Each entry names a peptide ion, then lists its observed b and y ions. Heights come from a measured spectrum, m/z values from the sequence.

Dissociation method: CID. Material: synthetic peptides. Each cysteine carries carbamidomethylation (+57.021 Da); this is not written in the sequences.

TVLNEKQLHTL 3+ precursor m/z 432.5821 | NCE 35
132.10   1 (y1)
201.12   77 (b2)
233.15   7 (y2)
242.15   1 (y4++)
306.18   2 (y5++)
314.21   3 (b3)
343.20   1 (b6++)
370.21   4 (y3)
370.23   4 (y6++)
407.23   2 (b7++)
434.75   1 (y7++)
463.77   1 (b8++)
483.29   9 (y4)
491.77   22 (y8++)
532.30   9 (b9++)
548.31   1000 (y9++)
557.29   1 (b5)
582.82   9 (b10++)
597.85   25 (y10++)
611.35   4 (y5)
685.39   1 (b6)
739.45   2 (y6)
813.45   1 (b7)
868.49   1 (y7)
926.53   1 (b8)
982.53   1 (y8)
1063.59   1 (b9)

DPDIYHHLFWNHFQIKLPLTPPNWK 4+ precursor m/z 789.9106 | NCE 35
224.12   4 (y3++)
321.17   54 (y5++)
328.11   150 (b3)
331.16   24 (b8+++)
333.19   35 (y2)
371.16   15 (b6++)
380.18   2 (b9+++)
428.24   18 (y7++)
436.27   17 (y11+++)
441.20   67 (b4)
442.21   34 (b10+++)
447.24   36 (y3)
476.77   602 (y8++)
480.22   8 (b11+++)
496.24   82 (b8++)
533.31   261 (y9++)
544.29   98 (y4)
569.77   152 (b9++)
573.66   58 (y14+++)
597.36   43 (y10++)
604.26   46 (b5)
611.68   76 (y15+++)
617.62   84 (b14+++)
641.34   812 (y5)
655.31   104 (b15+++)
673.70   117 (y16+++)
698.01   394 (b16+++)
717.93   103 (y12++)
735.71   646 (b17+++)
741.32   164 (b6)
742.39   465 (y6)
760.42   143 (y18+++)
768.06   419 (b18+++)
806.11   238 (y19+++)
851.79   302 (y20+++)
855.47   244 (y7)
859.99   109 (y14++)
861.89   84 (b13++)
871.78   48 (b21+++)
878.38   82 (b7)
904.14   64 (b22+++)
906.15   805 (y21+++)
917.01   72 (y15++)
925.92   275 (b14++)
943.84   72 (y22+++)
952.53   1000 (y8)
982.47   552 (b15++)
991.46   151 (b8)
1004.18   57 (b24+++)
1010.05   117 (y16++)
1014.54   48 (y24+++)
1046.51   516 (b16++)
1065.61   195 (y9)
1083.59   70 (y17++)
1103.06   483 (b17++)
1138.53   129 (b9)
1140.13   63 (y18++)
1151.58   32 (b18++)
1193.70   43 (y10)
1208.66   129 (y19++)
1258.65   26 (b20++)
1277.19   21 (y20++)
1306.79   20 (y11)
1324.61   47 (b10)
1358.72   9 (y21++)
1434.85   29 (y12)
1438.65   41 (b11)
1521.30   3 (y24++)
1850.84   11 (b14)

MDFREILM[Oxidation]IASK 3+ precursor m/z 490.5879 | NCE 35
147.11   9 (y1)
153.09   3 (y3++)
209.64   5 (y4++)
234.14   27 (y2)
247.07   79 (b2)
275.63   5 (b4++)
283.15   15 (y5++)
305.18   45 (y3)
339.70   42 (y6++)
340.15   26 (b5++)
394.14   25 (b3)
396.69   59 (b6++)
418.27   89 (y4)
453.23   78 (b7++)
460.76   26 (y8++)
526.75   44 (b8++)
538.81   18 (y9++)
550.24   8 (b4)
565.30   177 (y5)
583.29   35 (b9++)
612.34   557 (y10++)
662.33   31 (b11++)
669.86   1000 (y11++)
678.39   140 (y6)
679.29   62 (b5)
791.47   7 (y7)
792.37   65 (b6)
905.45   15 (b7)
920.51   1 (y8)
1052.49   6 (b8)
1076.61   1 (y9)

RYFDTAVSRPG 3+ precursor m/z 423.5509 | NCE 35
160.59   1 (b2++)
173.09   38 (y2)
258.15   439 (y5++)
291.64   5 (b4++)
293.67   113 (y6++)
320.17   14 (b2)
329.19   126 (y3)
342.16   82 (b5++)
344.19   56 (y7++)
377.68   390 (b6++)
401.71   42 (y8++)
416.23   1000 (y4)
467.24   11 (b3)
470.73   176 (b8++)
475.24   4 (y9++)
515.29   844 (y5)
548.78   243 (b9++)
582.27   46 (b4)
586.33   65 (y6)
597.31   9 (b10++)
683.31   181 (b5)
754.35   485 (b6)
853.42   8 (b7)

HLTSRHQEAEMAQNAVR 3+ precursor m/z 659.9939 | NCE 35
220.12   3 (b4++)
230.14   4 (y4++)
251.15   127 (b2)
274.19   12 (y2)
294.17   14 (y5++)
298.17   15 (b5++)
345.22   14 (y3)
352.20   14 (b3)
366.70   16 (b6++)
395.21   12 (y7++)
430.73   50 (b7++)
439.23   11 (b4)
459.27   38 (y4)
495.25   74 (y9++)
495.25   74 (b8++)
530.77   117 (b9++)
587.33   101 (y5)
595.29   238 (b10++)
595.33   238 (b5)
660.81   3 (b11++)
692.33   23 (y12++)
696.33   61 (b12++)
732.39   51 (b6)
760.36   47 (b13++)
770.38   15 (y13++)
789.40   86 (y7)
813.89   97 (y14++)
817.38   30 (b14++)
852.90   41 (b15++)
860.45   37 (b7)
864.42   1000 (y15++)
902.43   101 (b16++)
918.45   52 (y8)
920.96   321 (y16++)
989.48   64 (y9)
989.49   64 (b8)
1060.53   6 (b9)
1118.53   37 (y10)
1246.58   5 (y11)
1383.64   9 (y12)

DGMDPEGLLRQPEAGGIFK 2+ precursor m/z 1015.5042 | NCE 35
294.18   14 (y2)
304.10   1 (b3)
407.27   6 (y3)
419.12   7 (b4)
464.29   12 (y4)
516.18   2 (b5)
521.31   28 (y5)
592.35   69 (y6)
608.35   9 (y11++)
645.22   18 (b6)
655.31   3 (b12++)
693.40   52 (y13++)
702.24   6 (b7)
719.84   10 (b13++)
721.39   6 (y7)
755.35   7 (b14++)
783.86   6 (b15++)
806.45   1000 (y15++)
812.38   30 (b16++)
815.32   19 (b8)
818.44   80 (y8)
863.96   32 (y16++)
868.92   22 (b17++)
928.41   29 (b9)
929.48   54 (y17++)
942.45   18 (b18++)
946.50   20 (y9)
957.99   580 (y18++)
1084.51   41 (b10)
1102.60   48 (y10)
1212.57   60 (b11)
1215.68   38 (y11)
1309.62   2 (b12)
1328.77   8 (y12)
1385.79   42 (y13)
1438.66   49 (b13)
1509.70   25 (b14)
1514.83   3 (y14)
1566.72   9 (b15)
1611.89   12 (y15)
1623.74   13 (b16)
1726.91   2 (y16)
1736.83   42 (b17)
1857.95   4 (y17)
1883.90   8 (b18)

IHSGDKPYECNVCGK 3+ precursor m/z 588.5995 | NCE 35
169.59   1 (b3++)
182.59   1 (y3++)
198.11   1 (b4++)
204.13   14 (y2)
232.12   1 (y4++)
251.15   317 (b2)
255.62   1 (b5++)
289.14   1 (y5++)
319.67   1 (b6++)
338.18   27 (b3)
364.16   31 (y3)
368.19   2 (b7++)
369.16   7 (y6++)
395.20   2 (b4)
433.68   2 (y7++)
449.72   7 (b8++)
463.23   13 (y4)
510.23   13 (b5)
514.25   9 (b9++)
515.21   13 (y8++)
577.28   397 (y5)
594.26   5 (b10++)
638.33   12 (b6)
651.28   7 (b11++)
685.30   14 (y11++)
735.38   2 (b7)
737.31   59 (y6)
757.32   1000 (y13++)
780.83   10 (b13++)
809.34   33 (b14++)
825.85   28 (y14++)
866.35   37 (y7)
898.44   4 (b8)
1027.48   2 (b9)
1029.41   12 (y8)
1126.47   79 (y9)
1187.52   1 (b10)
1254.56   1 (y10)
1301.56   1 (b11)
1369.59   1 (y11)

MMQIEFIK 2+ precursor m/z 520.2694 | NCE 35
147.11   4 (y1)
260.20   33 (y2)
263.09   208 (b2)
325.20   1 (y5++)
389.23   65 (y6++)
391.15   158 (b3)
407.27   105 (y3)
454.75   83 (y7++)
504.23   65 (b4)
536.31   148 (y4)
633.27   45 (b5)
649.39   355 (y5)
777.45   1000 (y6)
780.34   41 (b6)
893.43   106 (b7)
908.49   220 (y7)

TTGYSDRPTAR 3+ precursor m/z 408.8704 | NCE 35
123.58   1 (y2++)
175.12   559 (y1)
203.10   1000 (b2)
222.63   12 (y4++)
246.16   3 (y2)
260.12   18 (b3)
300.68   288 (y5++)
347.20   6 (y3)
391.18   38 (b7++)
401.71   247 (y7++)
423.19   37 (b4)
444.26   63 (y4)
483.24   783 (y8++)
490.23   8 (b9++)
525.75   11 (b10++)
562.28   508 (y10++)
600.36   4 (y5)
625.25   7 (b6)
715.38   1 (y6)
781.35   1 (b7)

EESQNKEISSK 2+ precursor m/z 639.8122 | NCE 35
234.14   81 (y2)
282.16   22 (y5++)
321.18   576 (y3)
346.12   33 (b3)
346.20   33 (y6++)
403.22   32 (y7++)
434.26   426 (y4)
510.77   1000 (y9++)
563.30   296 (y5)
566.76   344 (b10++)
575.29   214 (y10++)
588.23   104 (b5)
691.40   229 (y6)
716.32   54 (b6)
805.44   330 (y7)
845.36   89 (b7)
933.50   75 (y8)
958.45   201 (b8)
1020.53   119 (y9)
1045.48   195 (b9)
1132.51   121 (b10)
1149.57   54 (y10)

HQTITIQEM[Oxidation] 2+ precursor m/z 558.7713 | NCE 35
166.05   75 (y1)
266.12   21 (b2)
295.10   340 (y2)
347.70   8 (b6++)
367.17   32 (b3)
411.73   23 (b7++)
423.15   782 (y3)
476.25   156 (b8++)
480.26   479 (b4)
536.24   260 (y4)
581.30   198 (b5)
637.29   462 (y5)
694.39   1000 (b6)
750.37   43 (y6)
822.45   893 (b7)
851.42   18 (y7)
951.49   420 (b8)
979.48   4 (y8)